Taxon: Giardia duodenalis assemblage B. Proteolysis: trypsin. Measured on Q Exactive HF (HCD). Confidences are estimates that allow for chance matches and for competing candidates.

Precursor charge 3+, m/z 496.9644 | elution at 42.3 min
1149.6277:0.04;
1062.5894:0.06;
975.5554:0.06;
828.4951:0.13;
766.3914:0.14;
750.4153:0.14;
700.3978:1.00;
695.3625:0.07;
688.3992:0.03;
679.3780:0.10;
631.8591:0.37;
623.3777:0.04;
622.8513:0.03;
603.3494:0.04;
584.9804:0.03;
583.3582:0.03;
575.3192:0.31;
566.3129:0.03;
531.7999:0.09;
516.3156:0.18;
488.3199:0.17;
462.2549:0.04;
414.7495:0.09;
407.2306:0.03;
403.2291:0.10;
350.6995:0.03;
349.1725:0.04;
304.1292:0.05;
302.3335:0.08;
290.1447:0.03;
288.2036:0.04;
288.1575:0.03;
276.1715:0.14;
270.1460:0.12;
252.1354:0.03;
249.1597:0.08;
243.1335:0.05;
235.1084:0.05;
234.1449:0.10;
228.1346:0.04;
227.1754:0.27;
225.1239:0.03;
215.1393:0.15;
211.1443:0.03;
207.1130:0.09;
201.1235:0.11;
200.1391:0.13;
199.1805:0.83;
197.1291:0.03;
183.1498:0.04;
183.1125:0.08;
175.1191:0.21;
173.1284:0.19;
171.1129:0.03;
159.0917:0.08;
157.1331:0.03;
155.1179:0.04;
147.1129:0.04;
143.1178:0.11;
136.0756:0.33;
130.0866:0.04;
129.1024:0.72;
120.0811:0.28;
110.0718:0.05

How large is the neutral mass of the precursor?
The value is 1487.871 Da, the product of (m/z − 1.00728) and 3.

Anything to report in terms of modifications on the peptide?
No, none.

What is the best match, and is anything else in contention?
LILSSFKPDVTLR (confidence 0.99)

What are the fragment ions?
120.08  Imm-F
173.13  int. LS-CO
175.12  y1
183.11  int. LS-H2O
197.13  int. TL-H2O
199.18  a2
201.12  int. LS
207.11  int. SF-CO
215.14  int. TL
227.18  b2
235.11  int. SF
270.15  int. LSS-H2O
276.17  int. FK
288.16  int. LSS
288.20  y2
350.70  y6²⁺
414.75  y7²⁺
488.32  y4
531.80  y9²⁺
566.31  y10-H2O²⁺
575.32  y10²⁺
603.35  y5
622.85  y11-H2O²⁺
631.86  y11²⁺
688.40  y12²⁺
700.40  y6
828.50  y7
975.56  y8
1062.59  y9
1149.63  y10
Probable co-eluting peptide: ELAYLIDR [z=2] - b2 243.13, y2 290.14, y3 403.23, y4 516.32, y5 679.38, y6 750.42